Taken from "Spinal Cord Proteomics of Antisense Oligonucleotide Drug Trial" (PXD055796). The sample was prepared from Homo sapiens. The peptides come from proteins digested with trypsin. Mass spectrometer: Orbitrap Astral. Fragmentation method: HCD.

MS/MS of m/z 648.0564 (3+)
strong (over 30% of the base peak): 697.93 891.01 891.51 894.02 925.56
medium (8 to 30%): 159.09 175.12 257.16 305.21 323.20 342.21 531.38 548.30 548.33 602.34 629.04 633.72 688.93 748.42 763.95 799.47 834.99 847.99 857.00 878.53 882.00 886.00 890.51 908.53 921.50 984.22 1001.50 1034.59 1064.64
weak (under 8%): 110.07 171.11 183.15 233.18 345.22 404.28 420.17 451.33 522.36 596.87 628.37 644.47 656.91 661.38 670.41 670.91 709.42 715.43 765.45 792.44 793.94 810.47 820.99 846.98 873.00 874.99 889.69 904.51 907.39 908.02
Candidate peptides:
* [+304.2071]-QDLSLRPLIWAAVR | 99%
Modifications: a TMTpro tag on the N-terminus
Calculated mass: 1941.1485 Da
Precursor error: -0.6 ppm
Share of listed intensity explained: 43%
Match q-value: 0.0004
Identified fragments: y12 2+ at 697.93, y8 at 925.56, y1 at 175.12, b11 2+ at 799.47, b4 at 748.42, b10 2+ at 763.95, b2 at 548.30, W immonium at 159.09, y5 at 602.34, y2-NH3 at 257.16, y8-NH3 at 908.53, b12 2+ at 834.99, y9-NH3 at 1064.64, tag ion at 305.21, y12-H2O 2+ at 688.93, y6 at 715.43, internal AV at 171.11, b3 at 661.38, y3 at 345.22, b9 2+ at 670.91